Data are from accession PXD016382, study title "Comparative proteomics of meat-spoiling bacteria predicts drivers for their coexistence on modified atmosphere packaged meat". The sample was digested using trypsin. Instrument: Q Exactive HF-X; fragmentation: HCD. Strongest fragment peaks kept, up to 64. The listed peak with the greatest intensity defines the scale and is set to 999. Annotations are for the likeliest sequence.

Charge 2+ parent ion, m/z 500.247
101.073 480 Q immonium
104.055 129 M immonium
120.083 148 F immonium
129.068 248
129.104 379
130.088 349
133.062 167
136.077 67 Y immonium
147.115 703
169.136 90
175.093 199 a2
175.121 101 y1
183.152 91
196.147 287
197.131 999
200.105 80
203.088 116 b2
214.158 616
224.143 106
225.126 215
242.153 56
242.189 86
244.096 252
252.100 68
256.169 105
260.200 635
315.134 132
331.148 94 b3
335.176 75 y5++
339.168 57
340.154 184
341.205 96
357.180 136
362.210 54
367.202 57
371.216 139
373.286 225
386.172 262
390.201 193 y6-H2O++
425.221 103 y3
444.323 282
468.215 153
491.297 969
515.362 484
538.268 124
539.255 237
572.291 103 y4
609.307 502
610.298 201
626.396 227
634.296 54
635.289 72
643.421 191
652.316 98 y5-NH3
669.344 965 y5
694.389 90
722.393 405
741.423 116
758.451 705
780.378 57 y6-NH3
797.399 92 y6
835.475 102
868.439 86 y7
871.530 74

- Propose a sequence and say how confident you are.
  MAQPFSYR
Est. probability: 0.99
Probably mixed in: QIDQAAILK (2+), giving y1 at 147.115, b2 at 242.153, y2 at 260.200, b3 at 357.180, y3 at 373.286, y4 at 444.323, y5 at 515.362, y6 at 643.421, y7 at 758.451, y8 at 871.530